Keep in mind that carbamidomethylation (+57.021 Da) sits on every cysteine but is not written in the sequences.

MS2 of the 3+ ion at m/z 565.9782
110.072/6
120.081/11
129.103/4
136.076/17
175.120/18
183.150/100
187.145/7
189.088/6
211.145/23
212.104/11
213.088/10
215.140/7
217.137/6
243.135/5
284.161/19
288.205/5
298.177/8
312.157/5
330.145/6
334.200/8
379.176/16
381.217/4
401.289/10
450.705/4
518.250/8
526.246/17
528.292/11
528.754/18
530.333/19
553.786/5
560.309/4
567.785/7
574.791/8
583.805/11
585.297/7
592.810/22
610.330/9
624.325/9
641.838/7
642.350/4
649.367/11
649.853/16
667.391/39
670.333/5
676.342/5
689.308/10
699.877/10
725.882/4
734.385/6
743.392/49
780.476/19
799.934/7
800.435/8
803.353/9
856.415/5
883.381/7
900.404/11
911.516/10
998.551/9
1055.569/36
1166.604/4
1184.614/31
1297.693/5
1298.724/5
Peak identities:
110.072  Imm-H
175.120  y1
183.150  a2
187.145  internal-TI-CO
189.088  internal-ST
211.145  b2
215.140  internal-TI
243.135  internal-IE
288.205  y2
298.177  b3
334.200  y5^2
381.217  b4-H2O
401.289  y3
528.292  y9^2
530.333  y4
574.791  b11-H2O^2
583.805  b11^2
592.810  y10^2
667.391  y5
699.877  y12^2
734.385  y13-H2O^2
743.392  y13^2
780.476  y6
799.934  y14^2
800.435  y14^2 13C
911.516  y7
998.551  y8
1055.569  y9
1184.614  y10
1297.693  y11
Proposed peptide: PISTIEGSMLHELLR
Posterior probability: 99%
Theoretical neutral mass: 1694.9025 Da
Error: +6.0 ppm
Share of listed intensity explained: 63%
Source protein: Leucine-rich repeat and immunoglobulin-like domain-containing nogo receptor-interacting protein 1 (LINGO1, Q96FE5)
Species: Homo sapiens
Order not fixed by the main ion series: none

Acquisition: Species: Homo sapiens. The method of fragmentation was HCD.